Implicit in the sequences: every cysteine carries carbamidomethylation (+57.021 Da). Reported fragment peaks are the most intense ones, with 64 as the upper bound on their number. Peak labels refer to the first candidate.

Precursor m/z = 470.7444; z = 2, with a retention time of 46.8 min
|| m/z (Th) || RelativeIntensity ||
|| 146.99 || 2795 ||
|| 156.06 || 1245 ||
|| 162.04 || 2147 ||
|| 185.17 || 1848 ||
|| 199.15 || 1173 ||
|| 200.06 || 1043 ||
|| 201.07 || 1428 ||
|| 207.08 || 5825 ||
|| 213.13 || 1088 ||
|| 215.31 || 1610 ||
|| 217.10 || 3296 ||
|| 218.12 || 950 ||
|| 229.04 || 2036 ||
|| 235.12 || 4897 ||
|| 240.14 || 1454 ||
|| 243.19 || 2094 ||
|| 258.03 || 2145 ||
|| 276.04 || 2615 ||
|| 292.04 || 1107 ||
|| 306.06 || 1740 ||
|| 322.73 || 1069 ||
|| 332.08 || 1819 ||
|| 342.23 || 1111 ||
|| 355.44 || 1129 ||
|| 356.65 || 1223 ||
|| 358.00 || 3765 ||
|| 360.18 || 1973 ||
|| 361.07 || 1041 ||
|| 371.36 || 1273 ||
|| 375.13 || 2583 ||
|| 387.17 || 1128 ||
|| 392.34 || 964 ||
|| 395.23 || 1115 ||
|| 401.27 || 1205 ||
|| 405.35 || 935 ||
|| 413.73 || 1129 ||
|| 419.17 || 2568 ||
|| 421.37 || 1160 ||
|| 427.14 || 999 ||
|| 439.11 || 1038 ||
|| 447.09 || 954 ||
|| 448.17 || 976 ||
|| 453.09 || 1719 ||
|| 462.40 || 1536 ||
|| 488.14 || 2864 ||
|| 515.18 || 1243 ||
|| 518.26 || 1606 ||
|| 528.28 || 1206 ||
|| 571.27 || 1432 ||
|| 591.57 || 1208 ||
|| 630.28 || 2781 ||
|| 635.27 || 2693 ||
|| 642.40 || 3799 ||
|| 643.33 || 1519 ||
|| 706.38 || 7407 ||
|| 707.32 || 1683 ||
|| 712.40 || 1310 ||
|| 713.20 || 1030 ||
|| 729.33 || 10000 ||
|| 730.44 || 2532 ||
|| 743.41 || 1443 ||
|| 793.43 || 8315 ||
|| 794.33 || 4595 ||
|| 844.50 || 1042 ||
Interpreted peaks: 146.99 y1, 276.04 y2, 375.13 y3, 488.14 y4, 635.27 y5, 706.38 y6, 793.43 y7, 235.12 b2, 306.06 b3, 453.09 b4, 258.03 y2-H2O, 217.10 b2-H2O, 207.08 a2, 707.32 y6 M+1
Putative peptide: FSAM[Oxidation]LVEK 99%
Modified residues: oxidation on M4; Formula: C42H69N9O13S; Backbone bonds with an ion: 7 of 7; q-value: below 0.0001; From protein: Poly(3-hydroxyalkanoate) polymerase subunit PhaE (phaE, D6GU10); Stretches of unproven order: none

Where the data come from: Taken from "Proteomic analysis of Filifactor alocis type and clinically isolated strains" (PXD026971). Derived from Filifactor alocis. The sample: material: cells; medium: fastidious anaerobe agar; time: 3 days; extract: tryptic digest (PreOmics iST). Digestion enzyme: trypsin. MS/MS on Orbitrap Fusion, fragmentation by HCD. Fragment tolerance: 0.5 m/z.